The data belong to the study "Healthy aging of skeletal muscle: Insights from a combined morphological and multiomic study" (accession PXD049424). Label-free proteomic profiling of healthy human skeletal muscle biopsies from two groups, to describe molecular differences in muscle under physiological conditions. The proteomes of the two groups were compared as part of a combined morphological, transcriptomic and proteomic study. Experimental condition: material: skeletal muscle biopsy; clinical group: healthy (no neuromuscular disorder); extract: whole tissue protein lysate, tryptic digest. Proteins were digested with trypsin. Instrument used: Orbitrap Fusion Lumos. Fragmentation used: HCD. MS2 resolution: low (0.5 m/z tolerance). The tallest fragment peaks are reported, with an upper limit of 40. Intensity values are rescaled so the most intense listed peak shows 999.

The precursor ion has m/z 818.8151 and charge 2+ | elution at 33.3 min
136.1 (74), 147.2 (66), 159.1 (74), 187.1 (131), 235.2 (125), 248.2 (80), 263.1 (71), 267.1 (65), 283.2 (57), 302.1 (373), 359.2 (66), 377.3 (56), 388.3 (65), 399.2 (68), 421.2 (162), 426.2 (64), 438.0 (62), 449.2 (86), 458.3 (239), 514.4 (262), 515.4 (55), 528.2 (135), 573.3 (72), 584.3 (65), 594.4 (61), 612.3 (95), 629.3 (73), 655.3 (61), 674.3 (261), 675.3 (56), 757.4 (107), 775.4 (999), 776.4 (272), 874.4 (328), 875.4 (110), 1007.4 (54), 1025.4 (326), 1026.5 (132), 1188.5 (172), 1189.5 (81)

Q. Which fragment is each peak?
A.
ion	m/z
y_1	147.2
y_2	248.2
y_3	377.3
y_4	514.4
y_5	674.3
y_6	775.4
y_6^2	388.3
y_7	874.4
y_7^2	438.0
y_8	1025.4
y_9	1188.5
b_2	187.1
b_3	302.1
b_4	449.2
b_5	612.3
y_3-H2O	359.2
y_6-H2O	757.4
y_8-H2O	1007.4
b_5-H2O	594.4
a_2	159.1
a_4	421.2
a_5	584.3
immonium Y	136.1
y_4 isotope	515.4
y_5 isotope	675.3
y_6 isotope	776.4
y_7 isotope	875.4
y_8 isotope	1026.5
y_9 isotope	1189.5

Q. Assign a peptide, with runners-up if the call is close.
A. GEDFYC(+47.98)VTC(+57.02)HETK (confidence 90%)

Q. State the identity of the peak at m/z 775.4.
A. m/z 775.4: y_6, the last 6 residues (TCHETK), charge 1+.

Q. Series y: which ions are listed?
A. y1, y2, y3, y4, y5, y6, y7, y8 and y9.